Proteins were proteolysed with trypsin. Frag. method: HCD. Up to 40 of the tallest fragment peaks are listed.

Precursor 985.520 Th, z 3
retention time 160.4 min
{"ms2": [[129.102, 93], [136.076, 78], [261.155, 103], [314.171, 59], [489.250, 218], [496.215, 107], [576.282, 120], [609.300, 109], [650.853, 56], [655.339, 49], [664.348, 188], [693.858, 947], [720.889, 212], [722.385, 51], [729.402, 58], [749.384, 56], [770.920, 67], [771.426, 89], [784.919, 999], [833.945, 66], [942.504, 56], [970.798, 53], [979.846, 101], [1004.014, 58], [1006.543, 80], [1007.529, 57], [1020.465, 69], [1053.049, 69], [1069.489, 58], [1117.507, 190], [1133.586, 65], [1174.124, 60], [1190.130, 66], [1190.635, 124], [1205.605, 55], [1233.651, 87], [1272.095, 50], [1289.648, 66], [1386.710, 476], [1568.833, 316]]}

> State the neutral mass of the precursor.
Take the m/z, subtract 1.00728, multiply what remains by 3, and you get 2953.538 Da.

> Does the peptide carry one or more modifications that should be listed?
Yes, specifically cyclisation to pyroglutamate on the N-terminus.

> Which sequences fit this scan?
  [Gln->pyro-Glu]-QQQQLLQRPSHLQPPSYGPVLSPMNK - 0.99

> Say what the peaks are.
y2+ = 261.155, y4+ = 489.250, y5+ = 576.282, y9+ = 942.504, y12+ = 1289.648, y13+ = 1386.710, y13++ = 693.858, y19++ = 1053.049, b4+ = 496.215, b5+ = 609.300, b6+ = 722.385, b8+ = 1006.543, b10+ = 1190.635, b11++ = 664.348, b12++ = 720.889, b13+ = 1568.833, b13++ = 784.919, b20++ = 1133.586, b21++ = 1190.130, b22++ = 1233.651, y1-H2O+ = 129.102, b11-H2O++ = 655.339, prec-NH3+++ = 979.846, immonium Y = 136.076

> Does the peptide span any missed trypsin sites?
No, none.

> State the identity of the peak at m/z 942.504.
The peak at m/z 942.504 belongs to y9+, i.e. the last 9 residues (GPVLSPMNK), charge 1+.

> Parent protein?
Tumor protein p73 (TP73, O15350), residues 391 to 416.

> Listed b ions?
b4, b5, b6, b8, b10, b11, b12, b13, b20, b21 and b22.